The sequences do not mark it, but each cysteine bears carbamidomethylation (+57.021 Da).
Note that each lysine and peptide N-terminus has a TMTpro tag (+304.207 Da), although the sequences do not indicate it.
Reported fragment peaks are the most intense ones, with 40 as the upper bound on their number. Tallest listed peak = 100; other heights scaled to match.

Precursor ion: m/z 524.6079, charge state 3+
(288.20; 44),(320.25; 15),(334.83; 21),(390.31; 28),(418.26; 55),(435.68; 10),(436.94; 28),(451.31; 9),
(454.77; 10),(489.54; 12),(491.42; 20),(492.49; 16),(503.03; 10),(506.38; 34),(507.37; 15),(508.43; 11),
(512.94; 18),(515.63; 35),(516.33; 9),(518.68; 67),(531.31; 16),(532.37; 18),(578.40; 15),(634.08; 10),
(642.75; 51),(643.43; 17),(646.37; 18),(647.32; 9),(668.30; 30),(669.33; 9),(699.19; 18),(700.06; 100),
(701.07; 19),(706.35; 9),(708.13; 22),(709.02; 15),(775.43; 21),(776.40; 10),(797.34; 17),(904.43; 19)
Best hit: LNNEEHNELR [99%]
PTMs: only the fixed ones | Molecular formula: C59[13C]7H107N19[15N]2O23 | Precursor error: -0.4 ppm | Explained intensity: 49% | From protein: Receptor-interacting serine/threonine-protein kinase 1 (RIPK1, Q13546) | Residues: 168-177 | Protein's organism: Homo sapiens | Precursor neutral mass: 1570.802 Da
Explained peaks:
* 288.20 = y2
* 334.83 = y5++
* 390.31 = a1 or y6-H2O++
* 418.26 = b1
* 518.68 = precursor-H2O+++
* 531.31 = y4
* 532.37 = b2
* 578.40 = b7++
* 642.75 = b8++
* 646.37 = b3
* 647.32 = b3 M+1
* 668.30 = y5
* 669.33 = y5 M+1
* 775.43 = b4
* 776.40 = b4 M+1
* 797.34 = y6
* 904.43 = b5

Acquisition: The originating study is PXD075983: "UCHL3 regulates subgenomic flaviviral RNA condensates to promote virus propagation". Sample source (organism): Homo sapiens. Sample details: strain: HEK293; material: streptavidin pulldown of cell lysate; extract: biotinylated proteins (BASU proximity labelling, streptavidin enrichment); mixed conditions: ZIKV sfRNA-BoxB or control RNA motif, Zika virus or mock infection. Digestion protease: trypsin. Which instrument and fragmentation? Q Exactive HF and CID. Low-resolution MS/MS; allow 0.5 m/z on fragment masses.